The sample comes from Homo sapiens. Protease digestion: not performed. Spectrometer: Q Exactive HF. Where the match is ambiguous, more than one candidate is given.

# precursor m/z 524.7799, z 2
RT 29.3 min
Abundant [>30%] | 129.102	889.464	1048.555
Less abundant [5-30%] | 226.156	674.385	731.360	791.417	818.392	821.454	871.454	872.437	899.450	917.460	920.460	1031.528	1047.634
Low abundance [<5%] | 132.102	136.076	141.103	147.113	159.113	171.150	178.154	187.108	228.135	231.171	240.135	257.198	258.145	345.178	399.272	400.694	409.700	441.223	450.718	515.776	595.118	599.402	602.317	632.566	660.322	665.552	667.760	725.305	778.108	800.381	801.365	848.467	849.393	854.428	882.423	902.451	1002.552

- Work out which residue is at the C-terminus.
  Leucine or isoleucine (L/I).

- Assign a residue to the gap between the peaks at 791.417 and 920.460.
  A gap of 129.043 fits glutamate (E), residue mass 129.043.

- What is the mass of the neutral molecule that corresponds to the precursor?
  The calculation (m/z − 1.00728) × 2 returns 1047.545 Da.

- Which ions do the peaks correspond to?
  132.102 [y1] | 231.171 [y2] | 791.417 [y7] | 920.460 [y8] | 258.145 [b2] | 345.178 [b3] | 602.317 [b5] | 731.360 [b6] | 818.392 [b7] | 409.700 [b7++] | 917.460 [b8] | 902.451 [y8-H2O] | 240.135 [b2-H2O] | 228.135 [b4-H2O++] | 800.381 [b7-H2O] | 801.365 [b7-NH3] | 400.694 [b7-H2O++] | 899.450 [b8-H2O] | 450.718 [b8-NH3++] | 889.464 [a8] | 515.776 [prec-H2O++] | 1048.555 [prec]

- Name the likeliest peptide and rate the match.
  KESKEESVL
Reliability: 99%
Alternatives: none